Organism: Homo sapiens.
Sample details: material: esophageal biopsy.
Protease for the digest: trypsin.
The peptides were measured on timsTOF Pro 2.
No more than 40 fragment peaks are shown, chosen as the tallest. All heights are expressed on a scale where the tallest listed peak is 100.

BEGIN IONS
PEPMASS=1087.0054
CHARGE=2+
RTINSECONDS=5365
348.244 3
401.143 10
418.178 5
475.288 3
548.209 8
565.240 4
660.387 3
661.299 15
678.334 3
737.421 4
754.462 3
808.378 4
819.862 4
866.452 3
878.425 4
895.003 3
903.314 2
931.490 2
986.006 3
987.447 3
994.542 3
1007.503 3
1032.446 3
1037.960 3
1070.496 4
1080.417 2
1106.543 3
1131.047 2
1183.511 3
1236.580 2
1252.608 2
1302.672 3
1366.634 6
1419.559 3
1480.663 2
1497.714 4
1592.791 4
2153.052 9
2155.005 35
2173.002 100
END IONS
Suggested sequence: QAW[+31.9898]FIENEEQEYVQTVK - highly likely
Monoisotopic mass: 2172.0011 Da
Precursor error: -2.2 ppm
Protein: Annexin A1 (ANXA1, P04083)
Position in protein: 10-26
Species: Homo sapiens
Order not fixed by the main ion series: Q1-A2, E8-Q10, Y12-V13, Q14-K17
Peak identities: 401.143 b3-NH3, 418.178 b3, 475.288 y4, 548.209 b4-NH3, 565.240 b4, 661.299 b5-NH3, 678.334 b5, 737.421 y6, 866.452 y7, 878.425 y14++, 987.447 y15++, 1032.446 b8-H2O, 1106.543 y9-NH3, 1252.608 y10, 1366.634 y11, 1419.559 b11-NH3, 2173.002 p